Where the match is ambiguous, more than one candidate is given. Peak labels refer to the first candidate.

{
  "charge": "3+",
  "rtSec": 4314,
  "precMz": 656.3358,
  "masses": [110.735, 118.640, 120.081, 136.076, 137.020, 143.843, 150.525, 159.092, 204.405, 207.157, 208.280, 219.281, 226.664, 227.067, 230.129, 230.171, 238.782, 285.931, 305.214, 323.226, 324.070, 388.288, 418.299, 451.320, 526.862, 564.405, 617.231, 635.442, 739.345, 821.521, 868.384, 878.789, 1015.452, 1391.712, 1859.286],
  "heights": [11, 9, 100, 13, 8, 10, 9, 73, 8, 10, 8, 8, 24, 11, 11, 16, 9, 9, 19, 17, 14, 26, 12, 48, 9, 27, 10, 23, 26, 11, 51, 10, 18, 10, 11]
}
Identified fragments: y1 at 451.320, y2 at 564.405, y3 at 635.442, y4 at 821.521, b3 at 739.345, b4 at 868.384, b5 at 1015.452, imm(F) at 120.081, imm(W) at 159.092, tag ion at 305.214
Best hit: [+42.0106]-C[+45.9877]DK[+304.2071]EFMWALK[+304.2071], probability 0.99
Modifications: acetylation on the N-terminus, methylthio (MMTS) blocking on C1, a TMTpro tag on K3 and a TMTpro tag on K10
Chemical formula: C77[13C]14H141N15[15N]4O22S3
Theoretical neutral mass: 1966.0012 Da
Precursor error: -7.9 ppm
Matched intensity: 57%
Cleavages seen: 7 of 9
Organism: Homo sapiens
Observed mass: 1965.986 Da
Order not shown by the fragments: C1-K3

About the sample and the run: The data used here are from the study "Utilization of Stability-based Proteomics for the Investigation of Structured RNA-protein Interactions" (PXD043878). The sample was obtained from Homo sapiens. The proteins had been digested by trypsin. Fragment spectra were generated by HCD and measured on Orbitrap Exploris 480.